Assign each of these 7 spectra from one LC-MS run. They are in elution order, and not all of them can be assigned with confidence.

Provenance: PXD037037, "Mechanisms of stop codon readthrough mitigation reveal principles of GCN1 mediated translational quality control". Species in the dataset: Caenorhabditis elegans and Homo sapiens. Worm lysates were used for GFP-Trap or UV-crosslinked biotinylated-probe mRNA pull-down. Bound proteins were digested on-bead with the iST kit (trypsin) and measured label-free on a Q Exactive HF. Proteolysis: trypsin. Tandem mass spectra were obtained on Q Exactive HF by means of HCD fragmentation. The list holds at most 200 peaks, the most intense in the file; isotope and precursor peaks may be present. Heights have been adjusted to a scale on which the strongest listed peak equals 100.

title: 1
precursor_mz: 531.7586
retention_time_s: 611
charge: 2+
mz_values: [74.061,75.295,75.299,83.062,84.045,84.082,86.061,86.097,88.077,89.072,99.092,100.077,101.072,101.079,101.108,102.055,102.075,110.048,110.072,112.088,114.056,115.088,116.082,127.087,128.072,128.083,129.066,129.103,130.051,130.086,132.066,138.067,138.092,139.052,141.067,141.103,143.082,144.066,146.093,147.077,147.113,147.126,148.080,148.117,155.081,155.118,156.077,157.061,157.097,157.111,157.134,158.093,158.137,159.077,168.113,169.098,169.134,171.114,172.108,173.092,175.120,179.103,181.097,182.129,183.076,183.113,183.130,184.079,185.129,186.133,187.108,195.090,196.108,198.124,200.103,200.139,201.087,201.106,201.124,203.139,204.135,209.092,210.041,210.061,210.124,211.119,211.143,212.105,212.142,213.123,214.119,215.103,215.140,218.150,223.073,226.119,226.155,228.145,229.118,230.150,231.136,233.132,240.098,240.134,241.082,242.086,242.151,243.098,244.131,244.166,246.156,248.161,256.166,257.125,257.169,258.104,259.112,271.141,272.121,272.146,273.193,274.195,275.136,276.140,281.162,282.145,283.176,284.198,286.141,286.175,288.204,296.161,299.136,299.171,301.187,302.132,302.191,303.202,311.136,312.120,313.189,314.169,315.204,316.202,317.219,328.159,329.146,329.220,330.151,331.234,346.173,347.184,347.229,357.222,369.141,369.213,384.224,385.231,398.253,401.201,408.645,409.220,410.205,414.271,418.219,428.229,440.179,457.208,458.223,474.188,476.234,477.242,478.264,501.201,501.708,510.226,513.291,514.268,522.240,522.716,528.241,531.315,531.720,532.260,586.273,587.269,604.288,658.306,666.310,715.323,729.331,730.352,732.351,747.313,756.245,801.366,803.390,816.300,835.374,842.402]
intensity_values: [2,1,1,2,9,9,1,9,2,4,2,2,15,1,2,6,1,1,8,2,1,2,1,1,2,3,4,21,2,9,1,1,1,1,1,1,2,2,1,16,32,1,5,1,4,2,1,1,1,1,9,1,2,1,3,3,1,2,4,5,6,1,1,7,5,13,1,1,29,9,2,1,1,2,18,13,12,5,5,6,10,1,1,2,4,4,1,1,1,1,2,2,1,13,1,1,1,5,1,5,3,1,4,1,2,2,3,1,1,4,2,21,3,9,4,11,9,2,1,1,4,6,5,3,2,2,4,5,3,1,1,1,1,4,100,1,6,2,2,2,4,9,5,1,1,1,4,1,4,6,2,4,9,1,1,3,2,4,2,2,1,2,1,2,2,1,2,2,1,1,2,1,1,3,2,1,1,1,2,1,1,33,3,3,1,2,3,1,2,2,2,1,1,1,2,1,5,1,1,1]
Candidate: EAKEQEEAK with an M+1 precursor, fairly confident, 90%
Calculated monoisotopic mass: 1060.5037 Da; Share of listed intensity explained: 33%; Species: Caenorhabditis elegans; Precursor neutral mass: 1061.503 Da (M+1 peak)
Peak labels:
147.11  y1
218.15  y2
476.23  y4
604.29  y5
201.09  b2
458.22  b4
715.32  b6
129.10  y1-H2O
130.09  y1-NH3
200.14  y2-H2O
201.12  y2-NH3
587.27  y5-NH3
183.08  b2-H2O
102.06  a1
173.09  a2
301.19  a3
84.05  immonium E-H2O
84.08  immonium K-NH3
101.07  immonium Q
101.11  immonium K
148.12  y1 M+1
184.08  b2-H2O M+1
302.19  a3 M+1
477.24  y4 M+1

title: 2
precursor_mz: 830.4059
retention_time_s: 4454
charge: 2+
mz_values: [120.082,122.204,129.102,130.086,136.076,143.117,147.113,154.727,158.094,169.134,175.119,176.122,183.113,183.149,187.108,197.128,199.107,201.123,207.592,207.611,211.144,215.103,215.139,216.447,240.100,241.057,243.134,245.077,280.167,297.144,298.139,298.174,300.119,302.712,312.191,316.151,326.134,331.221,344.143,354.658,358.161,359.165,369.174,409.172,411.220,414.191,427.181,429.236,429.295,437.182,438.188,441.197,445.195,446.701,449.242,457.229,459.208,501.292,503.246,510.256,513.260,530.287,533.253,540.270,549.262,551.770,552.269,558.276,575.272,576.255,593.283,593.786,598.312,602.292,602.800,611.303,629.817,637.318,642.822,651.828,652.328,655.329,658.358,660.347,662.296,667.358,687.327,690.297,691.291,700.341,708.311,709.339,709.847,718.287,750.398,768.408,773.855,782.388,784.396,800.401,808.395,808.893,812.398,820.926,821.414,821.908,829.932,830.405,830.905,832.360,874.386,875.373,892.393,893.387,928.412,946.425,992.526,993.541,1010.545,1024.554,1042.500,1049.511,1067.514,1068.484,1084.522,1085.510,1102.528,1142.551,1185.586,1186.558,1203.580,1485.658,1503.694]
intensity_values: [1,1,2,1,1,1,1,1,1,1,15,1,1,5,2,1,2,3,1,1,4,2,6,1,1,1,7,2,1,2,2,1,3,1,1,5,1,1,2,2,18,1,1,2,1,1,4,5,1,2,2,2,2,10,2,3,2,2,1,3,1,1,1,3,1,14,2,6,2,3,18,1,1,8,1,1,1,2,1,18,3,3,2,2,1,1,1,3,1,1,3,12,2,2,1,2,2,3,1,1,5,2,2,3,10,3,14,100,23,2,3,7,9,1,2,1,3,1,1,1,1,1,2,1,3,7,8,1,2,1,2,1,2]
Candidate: none found
Precursor neutral mass: 1658.797 Da

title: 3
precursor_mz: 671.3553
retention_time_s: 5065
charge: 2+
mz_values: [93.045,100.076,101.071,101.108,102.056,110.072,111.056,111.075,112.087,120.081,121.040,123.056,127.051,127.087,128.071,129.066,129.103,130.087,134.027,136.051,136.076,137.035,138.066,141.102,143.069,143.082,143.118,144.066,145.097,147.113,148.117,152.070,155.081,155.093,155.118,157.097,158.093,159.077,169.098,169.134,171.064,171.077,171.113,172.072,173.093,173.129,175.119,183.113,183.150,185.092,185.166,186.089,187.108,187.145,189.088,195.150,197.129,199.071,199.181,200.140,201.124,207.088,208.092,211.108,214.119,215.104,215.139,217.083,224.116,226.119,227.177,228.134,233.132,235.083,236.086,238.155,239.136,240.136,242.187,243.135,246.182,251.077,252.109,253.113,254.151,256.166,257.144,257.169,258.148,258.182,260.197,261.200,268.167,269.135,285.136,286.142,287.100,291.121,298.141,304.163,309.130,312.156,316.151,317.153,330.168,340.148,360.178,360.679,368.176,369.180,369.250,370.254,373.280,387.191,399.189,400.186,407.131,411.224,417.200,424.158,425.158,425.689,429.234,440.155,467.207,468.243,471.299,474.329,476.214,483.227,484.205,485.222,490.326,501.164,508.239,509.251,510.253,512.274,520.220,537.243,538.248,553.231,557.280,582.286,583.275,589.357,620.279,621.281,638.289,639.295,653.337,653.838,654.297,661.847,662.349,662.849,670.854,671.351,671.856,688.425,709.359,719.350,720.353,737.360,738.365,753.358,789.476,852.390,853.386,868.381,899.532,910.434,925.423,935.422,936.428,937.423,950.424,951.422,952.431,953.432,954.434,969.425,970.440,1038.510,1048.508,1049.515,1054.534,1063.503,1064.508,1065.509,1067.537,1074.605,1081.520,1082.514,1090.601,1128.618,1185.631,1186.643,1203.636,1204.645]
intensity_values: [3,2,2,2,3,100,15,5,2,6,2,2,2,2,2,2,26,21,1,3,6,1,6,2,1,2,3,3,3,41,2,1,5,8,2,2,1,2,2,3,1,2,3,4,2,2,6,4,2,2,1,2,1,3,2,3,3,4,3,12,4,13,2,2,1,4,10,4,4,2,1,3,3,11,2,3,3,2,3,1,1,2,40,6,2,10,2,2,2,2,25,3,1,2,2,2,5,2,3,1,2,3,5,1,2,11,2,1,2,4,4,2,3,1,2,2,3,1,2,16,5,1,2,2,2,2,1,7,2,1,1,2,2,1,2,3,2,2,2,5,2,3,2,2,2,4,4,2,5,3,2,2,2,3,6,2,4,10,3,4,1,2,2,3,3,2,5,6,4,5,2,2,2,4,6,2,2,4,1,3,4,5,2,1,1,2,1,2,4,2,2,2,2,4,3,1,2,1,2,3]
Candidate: no reliable match
Precursor neutral mass: 1340.696 Da

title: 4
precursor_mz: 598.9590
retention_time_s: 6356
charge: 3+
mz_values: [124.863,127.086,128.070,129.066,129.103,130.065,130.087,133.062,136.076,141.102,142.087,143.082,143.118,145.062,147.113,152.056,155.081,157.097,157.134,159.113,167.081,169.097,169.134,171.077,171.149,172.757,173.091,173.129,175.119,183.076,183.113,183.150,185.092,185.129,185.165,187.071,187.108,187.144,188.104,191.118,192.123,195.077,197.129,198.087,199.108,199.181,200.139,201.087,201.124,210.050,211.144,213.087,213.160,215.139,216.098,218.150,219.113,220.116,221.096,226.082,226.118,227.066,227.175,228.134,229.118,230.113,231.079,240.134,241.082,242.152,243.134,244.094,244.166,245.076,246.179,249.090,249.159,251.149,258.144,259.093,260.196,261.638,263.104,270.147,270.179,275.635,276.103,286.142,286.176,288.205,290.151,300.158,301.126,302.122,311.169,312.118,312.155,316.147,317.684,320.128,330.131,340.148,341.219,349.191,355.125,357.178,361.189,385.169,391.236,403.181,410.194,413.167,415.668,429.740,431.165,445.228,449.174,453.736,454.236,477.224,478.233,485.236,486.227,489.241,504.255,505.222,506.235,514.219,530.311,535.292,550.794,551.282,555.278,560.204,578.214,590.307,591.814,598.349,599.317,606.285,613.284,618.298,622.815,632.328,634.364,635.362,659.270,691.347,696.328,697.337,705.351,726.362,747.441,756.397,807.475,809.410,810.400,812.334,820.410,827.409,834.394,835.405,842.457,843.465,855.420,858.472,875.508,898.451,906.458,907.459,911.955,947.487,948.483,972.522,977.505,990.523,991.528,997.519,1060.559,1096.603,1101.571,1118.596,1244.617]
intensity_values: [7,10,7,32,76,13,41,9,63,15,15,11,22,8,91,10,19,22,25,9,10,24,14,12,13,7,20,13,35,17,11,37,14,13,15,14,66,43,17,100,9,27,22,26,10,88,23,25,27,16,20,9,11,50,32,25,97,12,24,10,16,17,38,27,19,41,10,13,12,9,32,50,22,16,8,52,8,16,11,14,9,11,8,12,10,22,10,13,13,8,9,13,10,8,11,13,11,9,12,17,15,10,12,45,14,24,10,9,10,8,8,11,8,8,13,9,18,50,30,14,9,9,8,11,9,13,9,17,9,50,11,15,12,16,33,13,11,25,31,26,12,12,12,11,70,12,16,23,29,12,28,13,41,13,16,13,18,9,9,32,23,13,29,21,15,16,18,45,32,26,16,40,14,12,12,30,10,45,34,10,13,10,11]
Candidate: M(ox)TAEEVQDQIVK(cm)MAK, leaning, 75%; else something unlisted, doubtful, 25%
Precursor neutral mass: 1793.855 Da
Peak labels:
147.11  y1
218.15  y2
349.19  y3
535.29  y4
634.36  y5
317.68  y5^2
747.44  y6
875.51  y7
990.52  y8
1118.60  y9
249.09  b2
320.13  b3
449.17  b4
578.21  b5
129.10  y1-H2O
130.09  y1-NH3
200.14  y2-H2O
201.12  y2-NH3
858.47  y7-NH3
429.74  y7-NH3^2
972.52  y8-H2O
1101.57  y9-NH3
550.79  y9-H2O^2
551.28  y9-NH3^2
185.09  b2-CH4SO
231.08  b2-H2O
302.12  b3-H2O
431.17  b4-H2O
514.22  b5-CH4SO
560.20  b5-H2O
613.28  b6-CH4SO
659.27  b6-H2O
221.10  a2
312.12  int(AEE-H2O)
330.13  int(AEE)
341.22  int(QIV)
357.18  int(EVQ)
485.24  int(QDQI)
635.36  y5 M+1
991.53  y8 M+1

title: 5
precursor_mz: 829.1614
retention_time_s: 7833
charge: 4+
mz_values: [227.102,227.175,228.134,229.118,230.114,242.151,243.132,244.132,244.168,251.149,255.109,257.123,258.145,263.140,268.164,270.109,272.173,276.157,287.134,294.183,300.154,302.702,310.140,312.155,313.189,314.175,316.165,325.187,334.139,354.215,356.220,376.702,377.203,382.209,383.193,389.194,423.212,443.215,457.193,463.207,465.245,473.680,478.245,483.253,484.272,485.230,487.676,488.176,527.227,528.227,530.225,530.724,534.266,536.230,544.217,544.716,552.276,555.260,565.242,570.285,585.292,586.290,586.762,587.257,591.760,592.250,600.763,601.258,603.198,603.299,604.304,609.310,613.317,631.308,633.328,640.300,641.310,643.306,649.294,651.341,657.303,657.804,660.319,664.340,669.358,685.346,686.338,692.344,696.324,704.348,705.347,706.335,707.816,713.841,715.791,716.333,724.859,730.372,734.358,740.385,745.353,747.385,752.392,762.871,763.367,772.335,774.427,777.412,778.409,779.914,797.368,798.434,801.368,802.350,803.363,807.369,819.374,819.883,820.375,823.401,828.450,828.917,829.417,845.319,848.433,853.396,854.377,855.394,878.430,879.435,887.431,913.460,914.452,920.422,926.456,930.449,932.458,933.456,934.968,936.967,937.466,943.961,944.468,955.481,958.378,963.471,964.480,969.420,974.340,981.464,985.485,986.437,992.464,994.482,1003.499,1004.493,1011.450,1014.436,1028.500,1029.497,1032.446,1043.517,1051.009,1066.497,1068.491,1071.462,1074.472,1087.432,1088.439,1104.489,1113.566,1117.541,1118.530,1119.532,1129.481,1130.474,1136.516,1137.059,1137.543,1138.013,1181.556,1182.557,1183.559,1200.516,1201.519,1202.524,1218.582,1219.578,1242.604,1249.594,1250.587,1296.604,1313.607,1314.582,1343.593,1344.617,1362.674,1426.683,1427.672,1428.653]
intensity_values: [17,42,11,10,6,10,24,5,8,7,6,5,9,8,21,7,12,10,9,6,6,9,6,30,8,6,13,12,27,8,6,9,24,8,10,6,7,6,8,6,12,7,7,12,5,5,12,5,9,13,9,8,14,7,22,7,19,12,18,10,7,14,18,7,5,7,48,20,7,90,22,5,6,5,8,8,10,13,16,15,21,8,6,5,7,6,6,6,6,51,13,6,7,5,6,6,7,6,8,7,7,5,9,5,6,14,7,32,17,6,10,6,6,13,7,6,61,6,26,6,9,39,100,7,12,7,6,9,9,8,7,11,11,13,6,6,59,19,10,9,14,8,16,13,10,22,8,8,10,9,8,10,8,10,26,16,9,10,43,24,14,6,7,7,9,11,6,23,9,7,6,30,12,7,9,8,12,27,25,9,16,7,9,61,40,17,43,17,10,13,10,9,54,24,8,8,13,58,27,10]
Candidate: IIEGAM(ox)SHNC(cam)AIIPIGGGTSVTNALDTPETEK with an M+1 precursor, fairly confident, 85%; else something unlisted, doubtful, 15%
Calculated monoisotopic mass: 3311.6014 Da; Share of listed intensity explained: 42%; Species: Caenorhabditis elegans; Precursor neutral mass: 3312.616 Da (M+1 peak)
Peak labels:
276.16  y2
377.20  y3
603.30  y5
704.35  y6
819.37  y7
932.46  y8
1003.50  y9
1117.54  y10
1218.58  y11
227.18  b2
356.22  b3
631.31  b6
485.23  b9^2
1129.48  b10
565.24  b10^2
1200.52  b11
600.76  b11^2
1313.61  b12
657.30  b12^2
1426.68  b13
713.84  b13^2
258.15  y2-H2O
585.29  y5-H2O
686.34  y6-H2O
801.37  y7-H2O
802.35  y7-NH3
914.45  y8-H2O
985.49  y9-H2O
934.97  y19-H2O^2
1136.52  b11-CH4SO
591.76  b11-H2O^2
592.25  b11-NH3^2
1249.59  b12-CH4SO
227.10  int(PE)
228.13  int(IGG)
229.12  int(LD)
243.13  int(IE)
268.16  int(PIG)
287.13  int(TNA)
300.15  int(IEG)
325.19  int(PIGG)
382.21  int(PIGGG)
457.19  int(PETE)
483.25  int(PIGGGT)
586.29  y5-H2O M+1
604.30  y5 M+1
657.80  b12^2 M+1
705.35  y6 M+1
820.38  y7 M+1
933.46  y8 M+1
1201.52  b11 M+1
1202.52  b11 M+2
1219.58  y11 M+1
1250.59  b12-CH4SO M+1

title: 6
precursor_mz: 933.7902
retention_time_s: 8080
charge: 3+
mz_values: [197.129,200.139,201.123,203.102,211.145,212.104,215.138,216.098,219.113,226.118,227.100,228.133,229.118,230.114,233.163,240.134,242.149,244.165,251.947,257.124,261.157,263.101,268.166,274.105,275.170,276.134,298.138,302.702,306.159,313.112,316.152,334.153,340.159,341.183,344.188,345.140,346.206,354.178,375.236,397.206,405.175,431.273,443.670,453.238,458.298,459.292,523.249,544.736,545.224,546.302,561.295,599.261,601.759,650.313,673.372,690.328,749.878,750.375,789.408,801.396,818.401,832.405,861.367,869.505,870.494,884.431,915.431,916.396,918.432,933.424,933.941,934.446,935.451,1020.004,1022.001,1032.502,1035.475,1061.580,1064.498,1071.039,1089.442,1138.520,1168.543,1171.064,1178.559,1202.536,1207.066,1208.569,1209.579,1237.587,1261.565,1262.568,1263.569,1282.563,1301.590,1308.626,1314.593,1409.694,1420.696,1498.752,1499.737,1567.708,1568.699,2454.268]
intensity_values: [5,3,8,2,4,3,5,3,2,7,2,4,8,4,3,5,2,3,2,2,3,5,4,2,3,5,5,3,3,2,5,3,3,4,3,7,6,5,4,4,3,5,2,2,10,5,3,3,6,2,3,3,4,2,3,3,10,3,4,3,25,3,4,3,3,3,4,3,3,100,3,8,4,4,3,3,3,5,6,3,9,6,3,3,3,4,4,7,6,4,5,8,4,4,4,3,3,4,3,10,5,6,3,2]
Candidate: HSM(ox)LNN(deam)FNNIVPQQLNEVENTAQK, tentative, 55%; else HSM(ox)LNNFNN(deam)IVPQQLNEVENTAQK, doubtful, 15%; else HSM(ox)LNNFN(deam)NIVPQQLNEVENTAQK, doubtful, 10%; else something unlisted, doubtful, 20%
Positional isomers that this scan does not fully resolve.
Precursor neutral mass: 2798.349 Da
Peak labels, assuming the first:
275.17  y2
346.21  y3
561.30  y5
690.33  y6
789.41  y7
1032.50  y9
1498.75  y13
749.88  y13^2
599.26  b5
861.37  b7
1089.44  b9
545.22  b9^2
1202.54  b10
601.76  b10^2
1301.59  b11
884.43  b15^2
1138.52  b10-CH4SO
1237.59  b11-CH4SO
1168.54  b20-NH3^2
345.14  int(ENT)
354.18  int(PQQ)
750.38  y13^2 M+1

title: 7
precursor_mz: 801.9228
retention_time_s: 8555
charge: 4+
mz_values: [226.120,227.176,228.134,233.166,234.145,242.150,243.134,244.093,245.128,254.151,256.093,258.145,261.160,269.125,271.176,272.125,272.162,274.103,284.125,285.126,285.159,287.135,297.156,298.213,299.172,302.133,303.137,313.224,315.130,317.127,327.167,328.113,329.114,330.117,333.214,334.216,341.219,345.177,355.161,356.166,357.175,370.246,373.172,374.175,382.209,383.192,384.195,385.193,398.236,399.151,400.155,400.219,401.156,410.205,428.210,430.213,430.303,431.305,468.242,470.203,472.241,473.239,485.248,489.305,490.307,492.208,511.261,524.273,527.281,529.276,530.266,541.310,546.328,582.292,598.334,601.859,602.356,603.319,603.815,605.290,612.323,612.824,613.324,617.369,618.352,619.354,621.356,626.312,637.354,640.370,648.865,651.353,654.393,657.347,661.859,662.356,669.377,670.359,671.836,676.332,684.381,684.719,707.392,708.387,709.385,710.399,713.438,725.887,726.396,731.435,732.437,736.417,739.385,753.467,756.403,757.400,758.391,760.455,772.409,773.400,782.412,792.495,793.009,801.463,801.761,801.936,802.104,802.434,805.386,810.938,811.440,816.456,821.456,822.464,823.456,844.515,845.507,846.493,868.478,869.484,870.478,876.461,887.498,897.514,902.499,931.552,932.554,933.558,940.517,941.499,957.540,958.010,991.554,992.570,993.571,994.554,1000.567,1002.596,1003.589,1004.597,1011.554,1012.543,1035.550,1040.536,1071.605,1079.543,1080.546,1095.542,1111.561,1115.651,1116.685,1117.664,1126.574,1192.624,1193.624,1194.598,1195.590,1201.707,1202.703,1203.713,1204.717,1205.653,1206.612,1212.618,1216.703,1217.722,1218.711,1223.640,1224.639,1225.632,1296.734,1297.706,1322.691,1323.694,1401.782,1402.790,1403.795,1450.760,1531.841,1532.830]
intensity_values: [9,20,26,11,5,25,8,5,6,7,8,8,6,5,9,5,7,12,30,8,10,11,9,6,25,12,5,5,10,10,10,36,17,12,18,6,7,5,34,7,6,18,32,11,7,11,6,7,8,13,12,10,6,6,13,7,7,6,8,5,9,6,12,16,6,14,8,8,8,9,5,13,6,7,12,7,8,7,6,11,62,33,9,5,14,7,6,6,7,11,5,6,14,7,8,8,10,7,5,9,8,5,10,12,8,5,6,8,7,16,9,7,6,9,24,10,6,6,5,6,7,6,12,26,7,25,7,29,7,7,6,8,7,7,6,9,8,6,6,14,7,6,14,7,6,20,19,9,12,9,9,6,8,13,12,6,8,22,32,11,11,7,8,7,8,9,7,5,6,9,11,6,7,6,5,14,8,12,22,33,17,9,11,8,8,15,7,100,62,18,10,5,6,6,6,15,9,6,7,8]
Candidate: IIAENLVDN(deam)GATLQMGIGAVPDAALSALSNHK, leaning, 80%; else something unlisted, doubtful, 20%
Precursor neutral mass: 3203.662 Da
Peak labels:
485.25  y4
598.33  y5
669.38  y6
756.40  y7
869.48  y8
940.52  y9
1011.55  y10
1126.57  y11
1223.64  y12
612.32  y12^2
1322.69  y13
661.86  y13^2
1450.76  y15
725.89  y15^2
810.94  y17^2
876.46  y18^2
227.18  b2
298.21  b3
654.39  b6
868.48  b8
1040.54  b10
1111.56  b11
1212.62  b12
651.35  y6-H2O
739.39  y7-NH3
1206.61  y12-NH3
603.32  y12-H2O^2
1323.69  y27-H2O^2
524.27  b5-NH3
637.35  b6-NH3
736.42  b7-NH3
1194.60  b12-H2O
228.13  int(GIG)
242.15  int(IGA)
244.09  int(N(deam)GA)
254.15  int(ALS-H2O)
272.16  int(ALS)
284.13  int(PDA)
299.17  int(GIGA)
315.13  int(AEN)
317.13  int(QMG)
341.22  int(IGAV)
355.16  int(PDAA)
357.18  int(ENL)
383.19  int(AVPD)
430.21  int(LQMG)
285.13  int(PDA) M+1
356.17  int(PDAA) M+1
384.20  int(AVPD) M+1
603.82  y12-H2O^2 M+1
612.82  y12^2 M+1
613.32  y12^2 M+2
662.36  y13^2 M+1
757.40  y7 M+1
811.44  y17^2 M+1
1224.64  y12 M+1